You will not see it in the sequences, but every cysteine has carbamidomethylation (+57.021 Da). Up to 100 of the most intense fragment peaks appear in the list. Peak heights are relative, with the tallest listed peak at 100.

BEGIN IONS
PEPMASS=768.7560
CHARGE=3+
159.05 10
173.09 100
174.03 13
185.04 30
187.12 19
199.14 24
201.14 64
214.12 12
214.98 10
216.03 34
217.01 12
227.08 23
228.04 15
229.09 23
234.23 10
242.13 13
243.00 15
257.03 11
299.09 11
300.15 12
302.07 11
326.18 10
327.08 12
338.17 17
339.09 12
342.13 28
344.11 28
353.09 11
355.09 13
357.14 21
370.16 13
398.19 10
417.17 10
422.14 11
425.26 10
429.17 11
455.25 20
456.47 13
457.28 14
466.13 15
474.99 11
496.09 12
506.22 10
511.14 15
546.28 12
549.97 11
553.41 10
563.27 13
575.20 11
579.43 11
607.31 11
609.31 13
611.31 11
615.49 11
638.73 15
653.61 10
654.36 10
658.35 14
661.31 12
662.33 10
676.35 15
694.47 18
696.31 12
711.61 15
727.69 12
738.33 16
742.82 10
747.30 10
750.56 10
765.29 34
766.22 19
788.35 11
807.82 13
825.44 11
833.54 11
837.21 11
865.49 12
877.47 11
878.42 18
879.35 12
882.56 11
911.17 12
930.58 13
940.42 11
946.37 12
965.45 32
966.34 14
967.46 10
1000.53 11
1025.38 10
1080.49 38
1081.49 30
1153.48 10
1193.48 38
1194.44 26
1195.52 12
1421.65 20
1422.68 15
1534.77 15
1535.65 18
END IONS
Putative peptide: SLSQQLLLDIIDSLASHISDK(+8.01)
Est. probability: 0.99
Elemental formula: C94[13C]6H170N24[15N]2O35; Calculated monoisotopic mass: 2303.2464 Da; Mass error: -0.1 ppm; Intensity explained: 34%; Cleavages seen: 10 of 20; Protein: Leucine-zipper-like transcriptional regulator 1 (LZTR1, Q8N653); Protein positions: 811-831; Residues whose order the peaks leave open: S1-L2, S3-L7, D9-I10, A15-S16, H17-I18, S19-K21
Ion assignments: 173.09: a2+, 201.14: b2+, 357.14: y3+, 398.19: b4-H2O+, 607.31: y5+, 711.61: y13++, 747.30: y7-H2O+, 765.29: y7+, 766.22: y7+ M+1, 865.49: b8-H2O+, 878.42: y8+, 879.35: y8+ M+1, 965.45: y9+, 966.34: y9+ M+1, 1080.49: y10+, 1081.49: y10+ M+1, 1193.48: y11+, 1194.44: y11+ M+1, 1421.65: y13+, 1422.68: y13+ M+1, 1534.77: y14+

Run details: The origin of the sample is Homo sapiens. Spectra from Orbitrap Fusion. Fragment masses are of low resolution, good to about 0.5 m/z.